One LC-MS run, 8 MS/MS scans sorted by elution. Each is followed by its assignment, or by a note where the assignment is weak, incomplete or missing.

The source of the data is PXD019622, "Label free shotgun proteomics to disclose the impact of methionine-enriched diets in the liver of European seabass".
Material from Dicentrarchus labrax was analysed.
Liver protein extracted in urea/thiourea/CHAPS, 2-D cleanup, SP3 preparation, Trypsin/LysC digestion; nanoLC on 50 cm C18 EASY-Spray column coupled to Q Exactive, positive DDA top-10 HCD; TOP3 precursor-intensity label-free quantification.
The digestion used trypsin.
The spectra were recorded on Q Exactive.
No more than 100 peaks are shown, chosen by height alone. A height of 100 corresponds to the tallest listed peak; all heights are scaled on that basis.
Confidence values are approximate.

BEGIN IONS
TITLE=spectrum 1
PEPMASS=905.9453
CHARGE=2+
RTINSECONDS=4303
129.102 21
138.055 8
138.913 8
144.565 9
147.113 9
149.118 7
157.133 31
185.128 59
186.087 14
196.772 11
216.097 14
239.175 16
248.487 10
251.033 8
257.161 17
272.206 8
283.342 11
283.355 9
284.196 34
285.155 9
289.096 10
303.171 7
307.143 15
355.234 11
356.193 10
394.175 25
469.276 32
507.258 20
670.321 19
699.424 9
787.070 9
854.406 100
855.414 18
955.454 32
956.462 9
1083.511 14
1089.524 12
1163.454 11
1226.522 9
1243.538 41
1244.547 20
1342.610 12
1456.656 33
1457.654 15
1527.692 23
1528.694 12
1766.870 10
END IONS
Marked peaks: nothing assigned
Peptide candidates: unknown

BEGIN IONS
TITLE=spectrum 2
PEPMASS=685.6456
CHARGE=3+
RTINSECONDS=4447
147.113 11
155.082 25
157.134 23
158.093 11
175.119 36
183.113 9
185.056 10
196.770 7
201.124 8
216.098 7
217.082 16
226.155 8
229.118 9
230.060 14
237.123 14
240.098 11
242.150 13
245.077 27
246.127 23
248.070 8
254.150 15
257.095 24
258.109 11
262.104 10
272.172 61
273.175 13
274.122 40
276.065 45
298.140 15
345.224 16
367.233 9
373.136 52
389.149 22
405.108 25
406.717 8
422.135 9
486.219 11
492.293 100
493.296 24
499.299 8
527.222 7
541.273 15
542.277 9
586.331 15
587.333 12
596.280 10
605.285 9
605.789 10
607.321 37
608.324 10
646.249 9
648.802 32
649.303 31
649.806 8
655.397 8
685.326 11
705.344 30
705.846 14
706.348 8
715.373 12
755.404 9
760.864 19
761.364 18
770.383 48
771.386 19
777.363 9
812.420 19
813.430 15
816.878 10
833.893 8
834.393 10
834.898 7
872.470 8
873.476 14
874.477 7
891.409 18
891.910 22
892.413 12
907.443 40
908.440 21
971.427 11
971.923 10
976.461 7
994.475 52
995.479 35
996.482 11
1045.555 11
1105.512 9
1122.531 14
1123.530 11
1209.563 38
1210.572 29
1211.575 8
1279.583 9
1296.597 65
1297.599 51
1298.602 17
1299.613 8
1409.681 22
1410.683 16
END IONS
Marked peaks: nothing assigned
Peptide candidates: unidentified

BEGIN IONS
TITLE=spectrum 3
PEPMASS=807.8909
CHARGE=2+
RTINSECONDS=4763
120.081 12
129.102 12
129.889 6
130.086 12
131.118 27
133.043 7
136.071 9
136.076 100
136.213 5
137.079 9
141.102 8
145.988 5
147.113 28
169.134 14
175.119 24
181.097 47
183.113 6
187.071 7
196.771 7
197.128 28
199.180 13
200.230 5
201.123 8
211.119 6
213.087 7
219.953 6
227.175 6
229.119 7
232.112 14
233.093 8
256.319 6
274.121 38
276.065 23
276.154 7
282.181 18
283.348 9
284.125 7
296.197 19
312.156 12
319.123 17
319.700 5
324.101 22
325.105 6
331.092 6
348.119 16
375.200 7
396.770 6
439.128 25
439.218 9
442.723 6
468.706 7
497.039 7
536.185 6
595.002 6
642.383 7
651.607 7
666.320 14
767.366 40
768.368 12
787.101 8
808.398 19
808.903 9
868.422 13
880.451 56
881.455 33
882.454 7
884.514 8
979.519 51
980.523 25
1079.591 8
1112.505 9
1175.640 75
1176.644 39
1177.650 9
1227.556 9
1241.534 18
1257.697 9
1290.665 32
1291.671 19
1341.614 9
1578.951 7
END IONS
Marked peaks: nothing assigned
Peptide candidates: none found

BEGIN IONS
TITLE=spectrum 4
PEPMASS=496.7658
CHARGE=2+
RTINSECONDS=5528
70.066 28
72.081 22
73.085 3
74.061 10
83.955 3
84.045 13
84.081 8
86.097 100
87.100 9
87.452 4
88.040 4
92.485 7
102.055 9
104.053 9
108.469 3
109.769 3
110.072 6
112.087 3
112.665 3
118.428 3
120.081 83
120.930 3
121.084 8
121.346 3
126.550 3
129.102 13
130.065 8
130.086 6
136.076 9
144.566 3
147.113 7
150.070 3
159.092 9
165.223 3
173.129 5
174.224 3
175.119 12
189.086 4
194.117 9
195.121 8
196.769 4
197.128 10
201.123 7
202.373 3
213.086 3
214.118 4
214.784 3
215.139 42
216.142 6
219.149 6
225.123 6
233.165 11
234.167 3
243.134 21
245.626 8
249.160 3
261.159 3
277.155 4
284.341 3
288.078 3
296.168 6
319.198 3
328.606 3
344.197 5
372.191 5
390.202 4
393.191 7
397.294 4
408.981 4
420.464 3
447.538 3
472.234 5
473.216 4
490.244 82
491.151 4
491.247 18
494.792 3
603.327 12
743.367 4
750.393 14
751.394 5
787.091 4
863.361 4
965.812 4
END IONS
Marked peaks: nothing assigned
Peptide candidates: none found

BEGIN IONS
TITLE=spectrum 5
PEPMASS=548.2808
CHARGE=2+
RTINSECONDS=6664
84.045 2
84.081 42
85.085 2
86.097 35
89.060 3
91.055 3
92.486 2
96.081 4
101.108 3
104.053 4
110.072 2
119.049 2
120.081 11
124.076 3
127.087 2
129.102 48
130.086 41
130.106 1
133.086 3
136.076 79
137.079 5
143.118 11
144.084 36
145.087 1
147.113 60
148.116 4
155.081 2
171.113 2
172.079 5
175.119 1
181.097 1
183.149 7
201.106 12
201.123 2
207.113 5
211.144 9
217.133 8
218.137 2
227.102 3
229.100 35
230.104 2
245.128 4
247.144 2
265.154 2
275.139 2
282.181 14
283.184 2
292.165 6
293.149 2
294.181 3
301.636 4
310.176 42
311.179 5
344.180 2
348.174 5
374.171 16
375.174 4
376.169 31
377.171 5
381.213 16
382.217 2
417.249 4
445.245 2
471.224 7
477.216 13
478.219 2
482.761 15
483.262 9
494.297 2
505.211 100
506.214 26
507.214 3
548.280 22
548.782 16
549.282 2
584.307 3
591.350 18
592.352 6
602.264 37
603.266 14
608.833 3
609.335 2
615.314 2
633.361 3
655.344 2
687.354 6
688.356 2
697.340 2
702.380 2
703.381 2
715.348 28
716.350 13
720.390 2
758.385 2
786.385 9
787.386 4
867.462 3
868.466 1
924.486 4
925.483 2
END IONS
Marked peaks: nothing assigned
Peptide candidates: unidentified

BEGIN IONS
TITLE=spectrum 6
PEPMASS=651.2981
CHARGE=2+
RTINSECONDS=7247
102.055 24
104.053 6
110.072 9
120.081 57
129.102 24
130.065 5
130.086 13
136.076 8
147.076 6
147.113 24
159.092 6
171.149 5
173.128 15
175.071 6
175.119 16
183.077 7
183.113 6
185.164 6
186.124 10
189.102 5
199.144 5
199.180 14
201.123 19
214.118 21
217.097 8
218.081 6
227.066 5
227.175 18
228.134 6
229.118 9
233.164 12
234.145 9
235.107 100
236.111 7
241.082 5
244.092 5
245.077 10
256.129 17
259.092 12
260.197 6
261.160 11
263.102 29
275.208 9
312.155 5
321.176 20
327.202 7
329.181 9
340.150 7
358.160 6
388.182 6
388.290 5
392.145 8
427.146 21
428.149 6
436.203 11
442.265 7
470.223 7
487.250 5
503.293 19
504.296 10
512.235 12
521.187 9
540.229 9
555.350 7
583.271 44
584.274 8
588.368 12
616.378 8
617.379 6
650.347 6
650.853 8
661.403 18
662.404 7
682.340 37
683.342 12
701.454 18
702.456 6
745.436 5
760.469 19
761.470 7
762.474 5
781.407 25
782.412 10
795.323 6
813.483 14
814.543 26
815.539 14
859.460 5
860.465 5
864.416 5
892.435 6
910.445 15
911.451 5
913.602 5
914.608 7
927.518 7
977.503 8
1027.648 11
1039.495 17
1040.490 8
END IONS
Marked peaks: nothing assigned
Peptide candidates: unknown
Some peaks fit a peptide that may have been co-isolated: SSVNVLLTNLIK, charge 2, m/z 650.89; its peaks: 147.113 (y1+), 175.071 (b2+), 260.197 (y2+), 388.182 (b4+), 487.250 (b5+), 588.368 (y5+), 701.454 (y6+), 814.543 (y7+), 1027.648 (y9+)

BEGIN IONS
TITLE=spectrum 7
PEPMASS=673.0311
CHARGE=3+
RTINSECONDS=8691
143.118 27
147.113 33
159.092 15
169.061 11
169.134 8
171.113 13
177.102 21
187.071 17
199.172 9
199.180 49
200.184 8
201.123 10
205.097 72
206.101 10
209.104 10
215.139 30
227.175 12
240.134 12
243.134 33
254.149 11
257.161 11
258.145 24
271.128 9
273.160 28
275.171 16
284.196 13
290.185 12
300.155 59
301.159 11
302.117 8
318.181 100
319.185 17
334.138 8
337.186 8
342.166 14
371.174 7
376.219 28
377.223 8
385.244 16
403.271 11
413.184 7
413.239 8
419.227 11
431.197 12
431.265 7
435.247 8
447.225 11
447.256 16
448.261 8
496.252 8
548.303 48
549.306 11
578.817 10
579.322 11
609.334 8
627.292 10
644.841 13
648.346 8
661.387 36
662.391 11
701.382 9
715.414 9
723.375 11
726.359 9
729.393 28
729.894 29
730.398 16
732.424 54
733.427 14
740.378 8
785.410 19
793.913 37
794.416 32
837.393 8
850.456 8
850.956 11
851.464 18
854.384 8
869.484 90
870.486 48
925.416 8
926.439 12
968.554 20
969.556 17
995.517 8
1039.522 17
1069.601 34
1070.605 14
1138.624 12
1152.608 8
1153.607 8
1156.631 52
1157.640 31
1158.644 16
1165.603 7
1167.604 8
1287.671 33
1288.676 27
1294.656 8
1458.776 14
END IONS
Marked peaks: nothing assigned
Peptide candidates: unassigned

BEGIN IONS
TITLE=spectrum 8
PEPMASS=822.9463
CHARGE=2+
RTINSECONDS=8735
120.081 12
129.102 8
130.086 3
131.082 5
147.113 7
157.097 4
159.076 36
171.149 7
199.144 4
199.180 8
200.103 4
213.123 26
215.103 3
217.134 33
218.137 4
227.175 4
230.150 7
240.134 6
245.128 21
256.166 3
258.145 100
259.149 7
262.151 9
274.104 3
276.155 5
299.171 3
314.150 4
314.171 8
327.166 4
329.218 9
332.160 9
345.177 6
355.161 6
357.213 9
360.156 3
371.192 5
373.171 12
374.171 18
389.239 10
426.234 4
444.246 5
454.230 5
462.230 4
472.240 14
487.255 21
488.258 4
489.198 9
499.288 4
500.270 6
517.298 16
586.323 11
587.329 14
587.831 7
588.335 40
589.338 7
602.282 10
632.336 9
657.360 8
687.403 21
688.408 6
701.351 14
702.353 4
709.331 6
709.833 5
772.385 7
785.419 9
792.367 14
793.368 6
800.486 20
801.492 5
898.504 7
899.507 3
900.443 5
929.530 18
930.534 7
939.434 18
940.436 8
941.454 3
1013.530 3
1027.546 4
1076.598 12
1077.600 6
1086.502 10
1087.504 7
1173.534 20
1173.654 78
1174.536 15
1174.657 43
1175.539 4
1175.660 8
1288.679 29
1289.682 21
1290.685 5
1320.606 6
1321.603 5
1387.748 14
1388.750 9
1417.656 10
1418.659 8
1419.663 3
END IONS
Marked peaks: 147.113 (y1+), 588.335 (b5+), 687.403 (b6+), 129.102 (y1-H2O+), 130.086 (y1-NH3+), 941.454 (y8-NH3+), 120.081 (immonium F), 589.338 (b5+ 13C), 688.408 (b6+ 13C)
Peptide candidates: {"FILDVVSGC(cam)IEHKK": "20%", "AVSDADRARIAELEK at M+1": "5%", "other": "75%"}